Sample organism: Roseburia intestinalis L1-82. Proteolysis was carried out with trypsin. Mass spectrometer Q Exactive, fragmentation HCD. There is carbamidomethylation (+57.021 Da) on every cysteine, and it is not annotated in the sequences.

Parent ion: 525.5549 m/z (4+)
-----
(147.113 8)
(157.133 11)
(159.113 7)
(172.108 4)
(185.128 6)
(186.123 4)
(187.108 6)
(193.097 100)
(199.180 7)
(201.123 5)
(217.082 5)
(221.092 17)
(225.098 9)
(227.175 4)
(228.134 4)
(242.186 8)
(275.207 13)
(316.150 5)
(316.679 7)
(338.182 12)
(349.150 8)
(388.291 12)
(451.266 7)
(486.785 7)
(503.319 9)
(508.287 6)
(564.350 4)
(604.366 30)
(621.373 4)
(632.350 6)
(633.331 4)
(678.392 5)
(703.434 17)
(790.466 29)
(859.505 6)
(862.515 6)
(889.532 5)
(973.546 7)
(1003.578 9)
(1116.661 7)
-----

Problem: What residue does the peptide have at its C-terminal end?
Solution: K, that is, lysine.

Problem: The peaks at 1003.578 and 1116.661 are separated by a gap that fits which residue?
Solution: Here the gap is 113.083, a match for leucine or isoleucine (L/I) with its residue mass of 113.084.

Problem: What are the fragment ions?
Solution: 147.113 y1 +K, 275.207 y2 +K, 388.291 y3 +L, 503.319 y4 +D, 604.366 y5 +T, 703.434 y6 +V, 790.466 y7 +S, 889.532 y8 +V, 1003.578 y9 +N, 1116.661 y10 +L, 221.092 b2 +GY, 349.150 b3 +Q, 193.097 a2, 157.133 int. AL-CO, 159.113 int. VS-CO, 185.128 int. AL, 187.108 int. VS, 199.180 int. LL-CO, 201.123 int. LS, 217.082 int. TD, 225.098 int. SH, 227.175 int. LL, 228.134 int. LN, 242.186 int. LK, 316.150 int. VTD, 338.182 int. LSH, 451.266 int. LLSH

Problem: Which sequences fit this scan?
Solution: GYQALLSHILNVSVTDLKK (99%)